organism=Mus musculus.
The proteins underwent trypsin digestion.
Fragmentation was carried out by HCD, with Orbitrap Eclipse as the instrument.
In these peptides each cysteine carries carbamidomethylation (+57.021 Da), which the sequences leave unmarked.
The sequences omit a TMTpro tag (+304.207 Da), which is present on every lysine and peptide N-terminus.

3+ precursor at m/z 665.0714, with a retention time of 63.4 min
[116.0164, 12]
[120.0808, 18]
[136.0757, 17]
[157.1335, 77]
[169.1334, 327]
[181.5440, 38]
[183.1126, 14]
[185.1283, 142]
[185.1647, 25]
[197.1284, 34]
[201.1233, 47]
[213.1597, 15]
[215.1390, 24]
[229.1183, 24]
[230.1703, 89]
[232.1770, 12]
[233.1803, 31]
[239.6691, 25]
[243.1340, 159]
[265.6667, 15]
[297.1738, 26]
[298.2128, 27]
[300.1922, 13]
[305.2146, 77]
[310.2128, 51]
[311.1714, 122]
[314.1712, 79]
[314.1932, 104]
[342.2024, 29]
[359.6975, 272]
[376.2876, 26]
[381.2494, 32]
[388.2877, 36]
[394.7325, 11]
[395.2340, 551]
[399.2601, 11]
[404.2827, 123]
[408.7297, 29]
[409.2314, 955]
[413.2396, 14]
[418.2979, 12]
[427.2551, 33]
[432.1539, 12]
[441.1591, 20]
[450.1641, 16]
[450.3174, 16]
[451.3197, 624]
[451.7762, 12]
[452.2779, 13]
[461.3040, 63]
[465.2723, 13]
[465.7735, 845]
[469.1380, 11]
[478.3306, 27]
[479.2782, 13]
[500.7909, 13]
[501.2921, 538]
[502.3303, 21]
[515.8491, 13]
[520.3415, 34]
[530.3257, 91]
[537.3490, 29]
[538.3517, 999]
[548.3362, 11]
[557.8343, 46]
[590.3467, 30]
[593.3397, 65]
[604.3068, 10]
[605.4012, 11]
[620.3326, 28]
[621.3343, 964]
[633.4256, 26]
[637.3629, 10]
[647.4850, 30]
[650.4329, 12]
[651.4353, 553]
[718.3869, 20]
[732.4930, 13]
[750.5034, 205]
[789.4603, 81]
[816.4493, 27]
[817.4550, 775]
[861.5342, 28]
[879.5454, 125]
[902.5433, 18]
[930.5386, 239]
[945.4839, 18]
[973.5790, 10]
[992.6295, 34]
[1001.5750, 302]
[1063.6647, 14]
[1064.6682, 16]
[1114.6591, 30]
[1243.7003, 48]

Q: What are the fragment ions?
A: 451.3197: y1, 538.3517: y2, 651.4353: y3, 750.5034: y4, 879.5454: y5, 992.6295: y6, 1063.6647: y7, 404.2827: b1, 461.3040: b2, 621.3343: b3, 718.3869: b4, 817.4550: b5, 930.5386: b6, 1001.5750: b7, 1114.6591: b8, 1243.7003: b9, 520.3415: y2-H2O, 633.4256: y3-H2O, 732.4930: y4-H2O, 861.5342: y5-H2O, 376.2876: a1, 593.3397: a3, 789.4603: a5, 902.5433: a6, 973.5790: a7, 157.1335: internal-LA-CO, 169.1334: internal-PV-CO, 183.1126: internal-LS-H2O, 185.1283: internal-LA, 185.1647: internal-VL-CO, 197.1284: internal-PV, 201.1233: internal-LS, 213.1597: internal-VL, 215.1390: internal-LE-CO, 229.1183: internal-EV, 243.1340: internal-LE, 298.2128: internal-LAL, 300.1922: internal-VLS, 310.2128: internal-PVL, 314.1712: internal-ALE, 342.2024: internal-LEV, 381.2494: internal-PVLA, 413.2396: internal-ALEV, 427.2551: internal-LALE, 305.2146: cleaved tag, 1064.6682: y7 13C

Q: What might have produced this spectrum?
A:
#1 VGCPVLALEVLSK (99%)